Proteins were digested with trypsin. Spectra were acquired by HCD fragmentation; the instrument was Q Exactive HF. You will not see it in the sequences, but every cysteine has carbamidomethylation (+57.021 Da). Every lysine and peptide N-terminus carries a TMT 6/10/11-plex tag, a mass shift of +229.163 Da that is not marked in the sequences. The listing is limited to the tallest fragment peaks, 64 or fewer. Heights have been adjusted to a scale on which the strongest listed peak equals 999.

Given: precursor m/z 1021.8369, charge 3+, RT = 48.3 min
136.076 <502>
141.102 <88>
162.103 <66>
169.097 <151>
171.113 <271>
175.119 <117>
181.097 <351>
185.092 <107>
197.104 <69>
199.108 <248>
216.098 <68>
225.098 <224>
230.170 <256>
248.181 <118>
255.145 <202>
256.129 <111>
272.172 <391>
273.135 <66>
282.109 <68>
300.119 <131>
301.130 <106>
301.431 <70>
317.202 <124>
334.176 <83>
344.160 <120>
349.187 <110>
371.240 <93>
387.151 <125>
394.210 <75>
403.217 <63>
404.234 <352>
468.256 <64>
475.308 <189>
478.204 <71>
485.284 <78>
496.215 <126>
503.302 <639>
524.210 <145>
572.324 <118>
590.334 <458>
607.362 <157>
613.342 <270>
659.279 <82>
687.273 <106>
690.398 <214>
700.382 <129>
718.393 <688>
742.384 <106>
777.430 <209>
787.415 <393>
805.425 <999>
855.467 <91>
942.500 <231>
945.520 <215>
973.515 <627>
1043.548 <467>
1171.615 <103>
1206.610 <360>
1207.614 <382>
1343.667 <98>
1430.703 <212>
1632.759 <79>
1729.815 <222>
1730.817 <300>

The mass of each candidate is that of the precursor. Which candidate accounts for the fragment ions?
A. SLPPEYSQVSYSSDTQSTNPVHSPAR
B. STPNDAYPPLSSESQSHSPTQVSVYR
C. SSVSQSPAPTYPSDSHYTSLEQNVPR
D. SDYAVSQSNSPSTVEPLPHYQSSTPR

C, i.e. SSVSQSPAPTYPSDSHYTSLEQNVPR. Tally of matched b and y ions: 2 for A, 2 for B, 22 for C and 3 for D.

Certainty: 99%
Identified fragments: b6 at 805.425, b5 at 718.393, b3 at 503.302, b8 at 973.515, imm Y at 136.076, y9 at 1043.548, b4 at 590.334, b6-H2O at 787.415, y2 at 272.172, y10 13C at 1207.614, y10 at 1206.610, b2 at 404.234, int(PT-H2O) at 181.097, y15 13C at 1730.817, int(PT-CO) at 171.113, y5 at 613.342, intact tag at 230.170, int(PT) at 199.108, y8 at 942.500, int(SH) at 225.098, y15 at 1729.815, a8 at 945.520, a5 at 690.398, y12 at 1430.703, a6 at 777.430, y2-NH3 at 255.145, a3 at 475.308, int(PA) at 169.097, int(PSDSH) at 524.210, int(PSD) at 300.119, b5-H2O at 700.382, int(PSDS) at 387.151, b1 at 317.202, b4-H2O at 572.324, y1 at 175.119, int(SPA) at 256.129, int(SP) at 185.092, int(PSDSHY) at 687.273, int(HY) at 301.130, y6 at 742.384, b10 at 1171.615, y11 at 1343.667, y3 at 371.240, y7 at 855.467, int(PA-CO) at 141.102, y14 at 1632.759, y4 at 485.284, int(SH-CO) at 197.104, int(SQ) at 216.098, int(PSD-H2O) at 282.109, int(HY-CO) at 273.135, y4-NH3 at 468.256